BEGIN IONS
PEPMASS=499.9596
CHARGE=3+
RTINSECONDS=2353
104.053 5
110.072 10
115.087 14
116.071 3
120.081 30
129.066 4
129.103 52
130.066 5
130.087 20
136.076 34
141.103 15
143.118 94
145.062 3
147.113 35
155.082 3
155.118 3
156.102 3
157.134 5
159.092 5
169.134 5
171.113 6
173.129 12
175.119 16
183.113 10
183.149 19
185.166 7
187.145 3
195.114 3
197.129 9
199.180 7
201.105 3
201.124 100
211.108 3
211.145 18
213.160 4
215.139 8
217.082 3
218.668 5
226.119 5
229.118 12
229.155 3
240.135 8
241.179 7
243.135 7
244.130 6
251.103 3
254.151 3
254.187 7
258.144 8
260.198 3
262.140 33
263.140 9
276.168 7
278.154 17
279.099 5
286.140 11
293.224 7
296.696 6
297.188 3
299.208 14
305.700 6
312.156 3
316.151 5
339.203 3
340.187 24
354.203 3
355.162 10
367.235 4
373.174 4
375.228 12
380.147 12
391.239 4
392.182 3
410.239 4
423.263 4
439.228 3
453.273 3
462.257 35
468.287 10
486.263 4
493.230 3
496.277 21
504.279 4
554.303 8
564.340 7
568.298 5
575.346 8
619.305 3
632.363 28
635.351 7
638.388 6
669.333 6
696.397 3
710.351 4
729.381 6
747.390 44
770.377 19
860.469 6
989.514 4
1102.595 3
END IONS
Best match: (cam)-IKPLEIDGLSLDK
Probability: 0.85
Molecular formula: C67H116N16O22; Precursor mass error: +8.0 ppm; Cleavages seen: 12 of 12; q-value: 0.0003; From protein: TnT (TpnT, A0A7D5FZP1); Precursor neutral mass: 1496.857 Da; Order not shown by the fragments: none
Peak annotations: y1 +K at 147.113; y2 +D at 262.140; y3 +L at 375.228; y4 +S at 462.257; y5 +L at 575.346; y6 +G at 632.363; y7 +D at 747.390; y8 +I at 860.469; y9 +E at 989.514; y10 +L at 1102.595; b1 +(cam)-I at 171.113; b2 +K at 299.208; b5 +PLE at 638.388; y1-H2O at 129.103; y1-NH3 at 130.087; y2-H2O at 244.130; y7-H2O at 729.381; b2-H2O++ at 141.103; b6-H2O++ at 367.235; a1 at 143.118; internal GLS-H2O at 240.135; internal GLS at 258.144; internal IDG at 286.140; internal SLD at 316.151; internal PLE at 340.187; internal DGLS at 373.174; internal PLEI at 453.273; internal PLEID at 568.298

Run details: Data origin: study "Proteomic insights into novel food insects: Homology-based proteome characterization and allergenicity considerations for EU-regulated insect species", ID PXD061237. Recorded for this sample: material: dried whole insect powder. Peptides were produced with trypsin as the protease. Mass spectrometer used: Q Exactive HF.